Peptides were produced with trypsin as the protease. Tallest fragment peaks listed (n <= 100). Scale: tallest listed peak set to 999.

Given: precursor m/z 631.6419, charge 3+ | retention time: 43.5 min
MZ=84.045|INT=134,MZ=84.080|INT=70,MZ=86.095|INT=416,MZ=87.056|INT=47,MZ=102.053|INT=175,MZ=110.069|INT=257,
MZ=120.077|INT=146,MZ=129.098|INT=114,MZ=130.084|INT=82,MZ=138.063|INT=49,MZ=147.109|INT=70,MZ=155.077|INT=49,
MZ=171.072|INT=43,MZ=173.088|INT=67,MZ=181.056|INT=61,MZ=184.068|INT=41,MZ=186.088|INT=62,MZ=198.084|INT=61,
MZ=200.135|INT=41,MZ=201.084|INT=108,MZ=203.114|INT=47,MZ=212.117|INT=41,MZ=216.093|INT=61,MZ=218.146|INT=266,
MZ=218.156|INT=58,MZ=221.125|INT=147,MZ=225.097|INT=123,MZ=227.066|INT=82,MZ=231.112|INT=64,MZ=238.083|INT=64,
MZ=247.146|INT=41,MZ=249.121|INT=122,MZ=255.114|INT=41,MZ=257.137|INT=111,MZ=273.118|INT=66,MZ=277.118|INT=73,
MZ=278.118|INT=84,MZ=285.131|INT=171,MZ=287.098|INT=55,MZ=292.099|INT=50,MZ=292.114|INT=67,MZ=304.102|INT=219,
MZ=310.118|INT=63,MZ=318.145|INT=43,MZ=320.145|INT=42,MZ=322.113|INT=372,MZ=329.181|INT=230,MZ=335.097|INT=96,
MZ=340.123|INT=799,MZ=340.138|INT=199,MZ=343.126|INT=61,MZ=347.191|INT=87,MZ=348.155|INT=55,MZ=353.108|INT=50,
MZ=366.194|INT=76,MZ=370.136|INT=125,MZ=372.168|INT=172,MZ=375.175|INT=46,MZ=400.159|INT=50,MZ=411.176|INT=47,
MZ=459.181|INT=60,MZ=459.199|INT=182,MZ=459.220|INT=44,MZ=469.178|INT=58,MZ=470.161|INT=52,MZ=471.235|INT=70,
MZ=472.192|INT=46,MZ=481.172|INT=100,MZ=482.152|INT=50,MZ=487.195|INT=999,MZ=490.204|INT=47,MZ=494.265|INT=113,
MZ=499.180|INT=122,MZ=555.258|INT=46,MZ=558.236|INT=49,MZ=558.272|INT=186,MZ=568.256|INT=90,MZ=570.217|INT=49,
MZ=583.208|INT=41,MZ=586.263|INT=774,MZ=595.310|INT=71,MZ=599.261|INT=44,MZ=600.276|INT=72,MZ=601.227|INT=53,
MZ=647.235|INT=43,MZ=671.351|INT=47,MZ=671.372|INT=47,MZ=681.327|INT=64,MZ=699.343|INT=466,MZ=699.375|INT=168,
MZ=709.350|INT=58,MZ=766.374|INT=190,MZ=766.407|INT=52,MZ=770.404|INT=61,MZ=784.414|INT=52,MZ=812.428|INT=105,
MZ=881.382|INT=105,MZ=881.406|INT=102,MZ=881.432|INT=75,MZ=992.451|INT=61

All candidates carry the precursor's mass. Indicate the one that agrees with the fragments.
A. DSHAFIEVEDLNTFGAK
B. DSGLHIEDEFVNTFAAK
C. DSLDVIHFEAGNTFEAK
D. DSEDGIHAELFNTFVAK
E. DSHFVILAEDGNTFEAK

Final answer: E, DSHFVILAEDGNTFEAK.

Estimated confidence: confident, 99%
Fragment ions: 84.05 (immonium E-H2O); 84.08 (immonium K-NH3); 86.10 (immonium L/I); 87.06 (immonium N); 110.07 (immonium H); 130.08 (y1-NH3); 218.15 (y2); 225.10 (int SH); 231.11 (int TF-H2O); 249.12 (int TF); 273.12 (int GNT); 277.12 (int FE); 287.10 (int DGN); 322.11 (b3-H2O); 329.18 (y3-H2O); 340.12 (b3); 347.19 (y3); 348.16 (int FEA); 372.17 (int SHF); 375.18 (y7-NH3^2+); 459.20 (a4); 469.18 (b4-H2O); 471.24 (int SHFV); 487.20 (b4); 494.27 (y4); 555.26 (b10-H2O^2+); 568.26 (b5-H2O); 586.26 (b5); 595.31 (y5); 671.35 (a6); 681.33 (b6-H2O); 699.34 (b6); 709.35 (y6); 766.37 (y7); 812.43 (b7); 881.41 (y8); 992.45 (y9-H2O)